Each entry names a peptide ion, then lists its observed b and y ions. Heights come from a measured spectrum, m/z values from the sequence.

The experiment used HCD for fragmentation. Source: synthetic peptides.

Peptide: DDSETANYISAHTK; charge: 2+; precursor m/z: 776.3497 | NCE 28
543.289 1.000 = y5
933.479 0.970 = y8
1004.516 0.820 = y9
1105.564 0.770 = y10
656.373 0.690 = y6
819.436 0.550 = y7
231.061 0.410 = b2
661.323 0.340 = y12(2+)
318.093 0.330 = b3
385.219 0.330 = y3
248.160 0.250 = y2
456.257 0.250 = y4
548.183 0.240 = b5
447.136 0.230 = b4
896.327 0.230 = b8
553.285 0.170 = y10(2+)
1234.606 0.130 = y11
619.221 0.120 = b6
617.807 0.110 = y11(2+)
733.263 0.090 = b7
147.113 0.080 = y1
718.836 0.070 = y13(2+)
1321.638 0.060 = y12
502.762 0.050 = y9(2+)
1009.411 0.050 = b9
1304.539 0.050 = b12
467.243 0.030 = y8(2+)
1096.443 0.020 = b10
1405.587 0.020 = b13

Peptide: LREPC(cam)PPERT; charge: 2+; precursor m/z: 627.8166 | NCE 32
856.398 1.000 = y7
599.315 0.560 = y5
656.318 0.510 = b5
568.287 0.410 = b9(2+)
985.441 0.400 = y8
276.167 0.330 = y2
979.467 0.330 = b8
399.235 0.310 = b3
270.192 0.180 = b2
759.345 0.120 = y6
377.189 0.110 = b6(2+)
428.703 0.110 = y7(2+)
571.275 0.110 = y9(2+)
120.066 0.100 = y1
328.663 0.060 = b5(2+)
490.237 0.060 = b8(2+)
502.262 0.060 = y4

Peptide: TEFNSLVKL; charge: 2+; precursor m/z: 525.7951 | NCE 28
820.493 1.000 = y7
231.098 0.640 = b2
260.197 0.310 = y2
673.424 0.210 = y6
132.102 0.120 = y1
559.381 0.120 = y5
949.535 0.080 = y8
359.265 0.070 = y3
378.166 0.060 = b3
791.393 0.040 = b7
410.750 0.030 = y7(2+)
472.349 0.030 = y4
692.325 0.030 = b6